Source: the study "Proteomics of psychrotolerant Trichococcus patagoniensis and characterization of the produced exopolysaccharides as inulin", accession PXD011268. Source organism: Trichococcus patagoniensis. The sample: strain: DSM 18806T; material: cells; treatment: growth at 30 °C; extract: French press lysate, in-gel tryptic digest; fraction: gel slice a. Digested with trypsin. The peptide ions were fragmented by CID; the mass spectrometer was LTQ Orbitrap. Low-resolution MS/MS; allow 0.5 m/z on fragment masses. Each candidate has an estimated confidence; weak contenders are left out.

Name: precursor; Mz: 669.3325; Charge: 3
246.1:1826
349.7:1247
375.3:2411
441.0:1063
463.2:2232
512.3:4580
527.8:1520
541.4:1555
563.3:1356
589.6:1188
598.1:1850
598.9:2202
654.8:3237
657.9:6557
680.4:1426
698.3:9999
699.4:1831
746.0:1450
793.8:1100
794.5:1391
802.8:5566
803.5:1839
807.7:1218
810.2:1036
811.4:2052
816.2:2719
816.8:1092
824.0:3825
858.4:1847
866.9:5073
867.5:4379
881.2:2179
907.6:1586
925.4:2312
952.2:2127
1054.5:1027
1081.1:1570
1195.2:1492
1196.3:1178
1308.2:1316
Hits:
- C[+57.0215]IKNMYAAENIWHSIR (0.99)
Molecular formula: C88H136N26O24S2; Matched intensity: 67%; Bonds covered: 11 of 15; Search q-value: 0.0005; From protein: Aldehyde-alcohol dehydrogenase (C8U37_1337, A0A2T5I843); Protein positions: 78-93
What each peak is:
mz,ion
375.3,y3 +SIR
512.3,y4 +H
698.3,y5 +W
349.7,y5++
811.4,y6 +I
925.4,y7 +N
463.2,y7++
1054.5,y8 +E
527.8,y8++
563.3,y9++ +A
598.9,y10++ +A
746.0,y12++ +MY
802.8,y13++ +N
866.9,y14++ +K
810.2,b6
881.2,b7 +A
952.2,b8 +A
541.4,b9++ +E
598.1,b10++ +N
654.8,b11++ +I
816.2,b13++ +WH
793.8,y13-H2O++
246.1,a2
680.4,y11++ or y5-H2O
699.4,y5 13C